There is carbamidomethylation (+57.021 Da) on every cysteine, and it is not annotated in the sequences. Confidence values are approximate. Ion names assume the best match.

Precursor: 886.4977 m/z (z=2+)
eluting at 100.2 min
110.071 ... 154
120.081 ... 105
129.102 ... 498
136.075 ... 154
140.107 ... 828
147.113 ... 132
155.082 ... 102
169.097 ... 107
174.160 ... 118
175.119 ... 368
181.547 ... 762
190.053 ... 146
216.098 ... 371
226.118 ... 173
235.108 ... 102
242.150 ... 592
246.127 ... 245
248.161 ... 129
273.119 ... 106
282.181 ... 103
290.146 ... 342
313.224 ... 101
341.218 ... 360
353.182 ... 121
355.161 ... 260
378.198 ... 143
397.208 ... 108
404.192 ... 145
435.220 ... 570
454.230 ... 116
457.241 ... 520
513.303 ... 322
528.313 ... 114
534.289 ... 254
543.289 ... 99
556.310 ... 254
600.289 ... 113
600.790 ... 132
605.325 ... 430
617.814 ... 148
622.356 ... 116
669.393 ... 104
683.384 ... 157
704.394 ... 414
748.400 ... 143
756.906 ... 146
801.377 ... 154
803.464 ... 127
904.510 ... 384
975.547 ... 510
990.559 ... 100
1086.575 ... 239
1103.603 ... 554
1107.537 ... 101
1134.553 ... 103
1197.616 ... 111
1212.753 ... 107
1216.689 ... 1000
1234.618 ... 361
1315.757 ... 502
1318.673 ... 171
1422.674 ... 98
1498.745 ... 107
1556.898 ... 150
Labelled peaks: 147.113 [y1] | 378.198 [y4] | 435.220 [y5] | 534.289 [y6] | 605.325 [y7] | 704.394 [y8] | 803.464 [y9] | 904.510 [y10] | 975.547 [y11] | 1103.603 [y12] | 1216.689 [y13] | 1315.757 [y14] | 1556.898 [y16] | 216.098 [b2] | 273.119 [b3] | 457.241 [b4] | 556.310 [b5] | 669.393 [b6] | 129.102 [y1-H2O] | 1086.575 [y12-NH3] | 528.313 [a5] | 242.150 [internal GK[Propionyl]] | 341.218 [internal GK[Propionyl]V]
Possible peptides:
1. SQGK[Propionyl]VLQATVVAVGSGSK 90%
Mods: propionylation on K4; Calculated monoisotopic mass: 1770.9840 Da; Backbone bonds with an ion: 14 of 17; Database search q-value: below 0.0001; Protein's organism: Homo sapiens; Observed mass: 1770.981 Da

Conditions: The study covers Escherichia coli and Homo sapiens. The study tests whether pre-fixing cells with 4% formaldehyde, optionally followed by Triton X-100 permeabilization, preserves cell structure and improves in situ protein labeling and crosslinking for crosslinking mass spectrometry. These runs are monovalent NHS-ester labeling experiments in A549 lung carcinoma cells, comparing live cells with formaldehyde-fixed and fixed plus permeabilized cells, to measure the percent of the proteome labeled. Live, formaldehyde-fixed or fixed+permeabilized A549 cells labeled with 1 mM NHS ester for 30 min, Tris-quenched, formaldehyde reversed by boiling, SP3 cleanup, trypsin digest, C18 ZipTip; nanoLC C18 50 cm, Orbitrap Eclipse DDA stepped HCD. The protein sample was treated with trypsin for digestion. The fragmentation method was HCD, and the measurements were made on Orbitrap Eclipse.